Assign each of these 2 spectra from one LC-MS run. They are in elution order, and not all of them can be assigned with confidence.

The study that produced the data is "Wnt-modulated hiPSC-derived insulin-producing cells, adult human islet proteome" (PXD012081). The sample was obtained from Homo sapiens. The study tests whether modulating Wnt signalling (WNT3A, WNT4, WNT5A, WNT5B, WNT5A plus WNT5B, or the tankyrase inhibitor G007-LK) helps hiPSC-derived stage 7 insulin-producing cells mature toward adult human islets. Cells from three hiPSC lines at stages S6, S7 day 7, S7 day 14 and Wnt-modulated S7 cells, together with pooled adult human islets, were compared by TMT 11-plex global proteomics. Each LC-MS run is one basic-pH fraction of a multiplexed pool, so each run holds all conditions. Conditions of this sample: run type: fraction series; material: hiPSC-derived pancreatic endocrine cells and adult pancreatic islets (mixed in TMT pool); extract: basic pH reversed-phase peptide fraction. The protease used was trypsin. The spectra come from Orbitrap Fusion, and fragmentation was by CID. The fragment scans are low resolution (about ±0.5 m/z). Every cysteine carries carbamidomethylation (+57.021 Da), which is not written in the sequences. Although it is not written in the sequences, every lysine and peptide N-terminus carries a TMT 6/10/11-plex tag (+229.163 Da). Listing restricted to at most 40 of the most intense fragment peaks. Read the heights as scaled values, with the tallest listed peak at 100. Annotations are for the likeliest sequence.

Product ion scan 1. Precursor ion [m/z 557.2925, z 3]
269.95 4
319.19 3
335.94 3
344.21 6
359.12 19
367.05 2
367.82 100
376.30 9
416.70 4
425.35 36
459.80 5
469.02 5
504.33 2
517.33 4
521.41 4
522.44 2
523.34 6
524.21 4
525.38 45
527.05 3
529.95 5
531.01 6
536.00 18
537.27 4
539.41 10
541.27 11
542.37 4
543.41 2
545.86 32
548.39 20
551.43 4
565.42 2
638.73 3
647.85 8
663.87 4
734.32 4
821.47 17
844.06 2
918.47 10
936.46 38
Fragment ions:
376.30 → y1
523.34 → y2
319.19 → y3^2+
734.32 → y4
367.82 → y4^2+
425.35 → y5^2+
663.87 → y10^2+
344.21 → b1
821.47 → b6
936.46 → b7
517.33 → b8^2+
647.85 → b10^2+
918.47 → b7-H2O
459.80 → b7-H2O^2+
565.42 → b9-H2O^2+
Peptide call: NPPPN(deam)ADPNM(ox)K
Probability correct: 90%
Formula: C66[13C]8H118N16[15N]2O23S; Mass error: +0.6 ppm; Source protein: Far upstream element-binding protein 1 (FUBP1, Q96AE4)

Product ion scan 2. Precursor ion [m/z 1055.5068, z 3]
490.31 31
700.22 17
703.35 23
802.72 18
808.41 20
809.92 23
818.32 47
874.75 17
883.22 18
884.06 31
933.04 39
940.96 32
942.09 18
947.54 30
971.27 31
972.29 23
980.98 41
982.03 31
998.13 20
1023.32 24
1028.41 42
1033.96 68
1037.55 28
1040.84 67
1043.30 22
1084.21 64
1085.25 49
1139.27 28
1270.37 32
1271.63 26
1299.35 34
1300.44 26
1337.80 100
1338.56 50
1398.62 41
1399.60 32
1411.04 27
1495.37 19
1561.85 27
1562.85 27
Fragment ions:
490.31 → y2
703.35 → y4
818.32 → y5
1139.27 → y8
1299.35 → y9
947.54 → y15^2+
1040.84 → y17^2+
808.41 → b5
971.27 → b6
1084.21 → b7
1270.37 → b9
1561.85 → b12
809.92 → b13^2+
933.04 → b15^2+
1337.80 → b22^2+
700.22 → y10^2+ or b11^2+
883.22 → y13^2+ or b14^2+
1398.62 → y10 or b11
972.29 → b6 M+1
1085.25 → b7 M+1
1300.44 → y9 M+1
1562.85 → b12 M+1
Peptide call: YTNLSYIGEGAYGM(ox)VCSAYDNVNK with an M+1 precursor
Probability correct: 40%
Other possibilities: YTN(deam)LSYIGEGAYGM(ox)VCSAYDNVNK, 15%; YTNLSYIGEGAYGM(ox)VCSAYDN(deam)VNK, 5%